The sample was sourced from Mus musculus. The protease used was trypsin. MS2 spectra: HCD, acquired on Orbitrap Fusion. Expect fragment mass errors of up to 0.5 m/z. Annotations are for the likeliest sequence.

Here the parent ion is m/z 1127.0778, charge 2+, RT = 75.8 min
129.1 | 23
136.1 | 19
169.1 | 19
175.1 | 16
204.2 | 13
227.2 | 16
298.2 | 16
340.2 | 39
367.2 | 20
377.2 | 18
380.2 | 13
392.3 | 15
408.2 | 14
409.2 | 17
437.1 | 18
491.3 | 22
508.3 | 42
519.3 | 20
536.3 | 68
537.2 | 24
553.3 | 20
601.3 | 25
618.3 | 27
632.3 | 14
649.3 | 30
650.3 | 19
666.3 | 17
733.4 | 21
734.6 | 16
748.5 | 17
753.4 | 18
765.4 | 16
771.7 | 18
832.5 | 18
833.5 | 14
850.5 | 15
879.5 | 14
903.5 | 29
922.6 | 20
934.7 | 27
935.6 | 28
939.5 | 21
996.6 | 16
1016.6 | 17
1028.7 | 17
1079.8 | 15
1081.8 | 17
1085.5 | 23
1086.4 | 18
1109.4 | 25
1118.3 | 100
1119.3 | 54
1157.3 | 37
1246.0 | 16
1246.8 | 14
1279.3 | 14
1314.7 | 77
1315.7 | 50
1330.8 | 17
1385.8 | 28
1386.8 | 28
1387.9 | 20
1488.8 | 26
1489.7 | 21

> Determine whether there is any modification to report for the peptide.
No, there is none to report.

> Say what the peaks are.
* 129.1 = y1-H2O
* 169.1 = b2-NH3
* 340.2 = b4-NH3
* 377.2 = y3
* 536.3 = b6-NH3
* 537.2 = b6-NH3 isotope
* 553.3 = b6
* 618.3 = y5
* 649.3 = b7-NH3
* 666.3 = b7
* 733.4 = y6
* 748.5 = b8-NH3
* 765.4 = b8
* 832.5 = y7
* 850.5 = b9-H2O
* 903.5 = y8
* 922.6 = b10-NH3
* 939.5 = b10
* 1016.6 = y9
* 1118.3 = parent-H2O++
* 1314.7 = y12
* 1315.7 = y12 isotope
* 1385.8 = y13
* 1386.8 = y13 isotope
* 1488.8 = y14
* 1489.7 = y14 isotope

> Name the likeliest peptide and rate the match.
QGNGPVLVCAPSNIAVDQLTEK - near certain

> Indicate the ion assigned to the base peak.
The signal at m/z 1118.3 corresponds to parent-H2O++, namely the whole peptide after loss of water.

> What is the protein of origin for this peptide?
Regulator of nonsense transcripts 1 (Upf1, Q9EPU0), residues 518 to 539.

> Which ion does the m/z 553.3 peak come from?
m/z 553.3 is assigned as b6, that is, the first 6 residues (QGNGPV), charge 1+.

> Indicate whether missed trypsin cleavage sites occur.
No site was missed.